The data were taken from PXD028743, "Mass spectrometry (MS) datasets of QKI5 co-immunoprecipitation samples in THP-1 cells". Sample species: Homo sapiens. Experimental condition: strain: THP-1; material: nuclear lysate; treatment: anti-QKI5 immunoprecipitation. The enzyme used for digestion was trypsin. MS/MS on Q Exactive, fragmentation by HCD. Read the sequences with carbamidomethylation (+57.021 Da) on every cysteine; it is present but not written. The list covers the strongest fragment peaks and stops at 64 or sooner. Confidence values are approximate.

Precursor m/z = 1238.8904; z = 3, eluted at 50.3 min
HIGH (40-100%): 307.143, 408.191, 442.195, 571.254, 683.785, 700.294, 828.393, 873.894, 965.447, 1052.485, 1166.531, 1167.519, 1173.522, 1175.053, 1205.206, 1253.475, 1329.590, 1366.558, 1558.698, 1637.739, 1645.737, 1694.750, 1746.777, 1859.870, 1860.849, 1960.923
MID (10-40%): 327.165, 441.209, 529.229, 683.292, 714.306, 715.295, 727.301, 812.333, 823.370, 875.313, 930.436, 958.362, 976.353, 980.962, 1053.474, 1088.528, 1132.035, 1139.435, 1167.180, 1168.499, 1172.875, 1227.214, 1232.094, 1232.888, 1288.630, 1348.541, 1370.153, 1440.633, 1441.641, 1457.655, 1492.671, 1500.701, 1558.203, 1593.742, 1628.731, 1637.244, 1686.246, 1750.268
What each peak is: 307.14: y(2) +CK, 408.19: y(3) +T, 571.25: y(4) +Y, 700.29: y(5) +E, 828.39: y(6) +K, 965.45: y(7) +H, 1052.49: y(8) +S, 1166.53: y(9) +N, 1329.59: y(10) +Y, 1457.66: y(11) +Q, 1558.70: y(12) +T, 1645.74: y(13) +S, 823.37: y(13)^2, 1746.78: y(14) +T, 873.89: y(14)^2, 1859.87: y(15) +L, 930.44: y(15)^2, 1960.92: y(16) +T, 980.96: y(16)^2, 1175.05: y(20)^2, 1288.63: y(22)^2 +NL, 1370.15: y(23)^2 +Y, 1500.70: y(25)^2 +CT, 1558.20: y(26)^2 +D, 1593.74: y(27)^2 +A, 1637.24: y(28)^2 +S, 1694.75: y(29)^2 +N[+0.9840], 1205.21: y(31)^3 +PQ, 327.17: b(3) +TPQ, 442.20: b(4) +N[+0.9840], 529.23: b(5) +S, 715.30: b(7) +AD, 875.31: b(8) +C, 1139.44: b(10) +TY, 1253.48: b(11) +N, 1366.56: b(12) +L, 1440.63: y(11)-NH3, 1686.25: y(29)-NH3^2, 1750.27: y(30)-NH3^2, 958.36: b(9)-H2O, 1348.54: b(12)-H2O, 1232.89: precursor-H2O^3, 1441.64: y(11)-NH3+i, 1637.74: y(28)^2+i
Rank 1: TPQN[+0.9840]SADCTYNLSSTLTLTSTQYNSHKEYTCK (highly likely)
Mods: deamidation on N4; Formula: C155H240N42O60S2; Error: +0.9 ppm; Explained intensity: 74%; Bonds covered: 26 of 31; Order not fixed by the main ion series: P2-Q3, S13-L16, C31-K32